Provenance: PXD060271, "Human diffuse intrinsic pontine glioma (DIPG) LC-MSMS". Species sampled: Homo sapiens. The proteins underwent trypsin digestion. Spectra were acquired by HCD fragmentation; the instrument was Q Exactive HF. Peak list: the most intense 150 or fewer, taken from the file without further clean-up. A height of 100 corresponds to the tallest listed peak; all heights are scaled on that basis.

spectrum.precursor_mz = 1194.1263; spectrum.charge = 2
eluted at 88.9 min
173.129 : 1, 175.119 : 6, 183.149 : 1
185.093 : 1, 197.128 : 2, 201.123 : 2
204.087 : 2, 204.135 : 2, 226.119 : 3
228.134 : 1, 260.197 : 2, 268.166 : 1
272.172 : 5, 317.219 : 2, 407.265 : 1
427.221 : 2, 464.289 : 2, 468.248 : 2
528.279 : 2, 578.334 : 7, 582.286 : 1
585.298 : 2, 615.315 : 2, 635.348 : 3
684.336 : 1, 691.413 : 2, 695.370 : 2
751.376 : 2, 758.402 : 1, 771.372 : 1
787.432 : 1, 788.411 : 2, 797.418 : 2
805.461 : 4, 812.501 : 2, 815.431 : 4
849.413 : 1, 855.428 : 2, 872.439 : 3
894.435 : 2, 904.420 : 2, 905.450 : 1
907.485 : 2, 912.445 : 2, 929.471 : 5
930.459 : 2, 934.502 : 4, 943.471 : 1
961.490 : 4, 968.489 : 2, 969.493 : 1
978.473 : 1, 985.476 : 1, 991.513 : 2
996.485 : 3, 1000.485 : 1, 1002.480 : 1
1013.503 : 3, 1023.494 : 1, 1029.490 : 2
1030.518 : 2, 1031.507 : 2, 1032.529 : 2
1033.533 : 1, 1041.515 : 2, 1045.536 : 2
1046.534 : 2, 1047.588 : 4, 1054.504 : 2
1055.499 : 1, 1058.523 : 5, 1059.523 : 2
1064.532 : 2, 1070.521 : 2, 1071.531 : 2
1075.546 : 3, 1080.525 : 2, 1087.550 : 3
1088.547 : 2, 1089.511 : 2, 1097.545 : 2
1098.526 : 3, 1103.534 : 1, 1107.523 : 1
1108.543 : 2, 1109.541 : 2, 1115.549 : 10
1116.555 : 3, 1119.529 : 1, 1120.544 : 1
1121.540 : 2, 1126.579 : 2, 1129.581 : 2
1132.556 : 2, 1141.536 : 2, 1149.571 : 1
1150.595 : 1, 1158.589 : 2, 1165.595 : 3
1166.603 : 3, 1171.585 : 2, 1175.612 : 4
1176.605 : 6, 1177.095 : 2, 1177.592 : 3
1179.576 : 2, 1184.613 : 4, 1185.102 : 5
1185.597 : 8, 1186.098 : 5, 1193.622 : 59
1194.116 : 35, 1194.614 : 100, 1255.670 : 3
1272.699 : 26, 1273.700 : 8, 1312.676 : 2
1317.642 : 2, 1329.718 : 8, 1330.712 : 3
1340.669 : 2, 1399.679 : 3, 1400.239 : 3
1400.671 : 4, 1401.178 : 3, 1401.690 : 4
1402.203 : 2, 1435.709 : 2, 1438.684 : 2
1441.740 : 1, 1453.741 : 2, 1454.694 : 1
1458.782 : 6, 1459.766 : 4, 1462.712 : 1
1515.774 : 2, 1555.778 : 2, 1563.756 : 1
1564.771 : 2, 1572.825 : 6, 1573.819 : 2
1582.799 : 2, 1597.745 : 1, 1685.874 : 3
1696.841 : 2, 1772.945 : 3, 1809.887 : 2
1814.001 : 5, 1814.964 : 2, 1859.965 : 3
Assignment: KVNE[Carbamidomethyl]SSLNWPQLENIGNFIK (confidence 35%); or [Carbamidomethyl]-KVNESSLNWPQLENIGNFIK (confidence 20%); or K[Carbamidomethyl]VNESSLNWPQLENIGNFIK (confidence 15%)
Neutral mass: 2386.238 Da
Peak identities (top candidate): 260.197 is y2; 407.265 is y3; 578.334 is y5; 691.413 is y6; 805.461 is y7; 934.502 is y8; 1047.588 is y9; 1272.699 is y11; 1458.782 is y12; 1572.825 is y13; 1772.945 is y15; 1859.965 is y16; 1080.525 is y18²⁺; 528.279 is b4; 615.315 is b5; 815.431 is b7; 929.471 is b8; 1115.549 is b9; 1340.669 is b11; 1453.741 is b12; 1582.799 is b13; 1696.841 is b14; 1809.887 is b15; 905.450 is b15²⁺; 1064.532 is b18²⁺; 1255.670 is y11-NH3; 1441.740 is y12-NH3; 1555.778 is y13-NH3; 684.336 is b6-H2O; 797.418 is b7-H2O; 912.445 is b8-NH3; 1097.545 is b9-H2O; 1098.526 is b9-NH3; 1564.771 is b13-H2O; 787.432 is a7; 1312.676 is a11; 1185.597 is precursor-NH3²⁺; 173.129 is int. SL-CO; 201.123 is int. SL; 226.119 is int. PQ; 228.134 is int. LN; 468.248 is int. PQLE; 582.286 is int. PQLEN; 695.370 is int. PQLENI; 1116.555 is b9 isotope; 1186.098 is precursor-NH3²⁺ isotope; 1273.700 is y11 isotope; 1573.819 is y13 isotope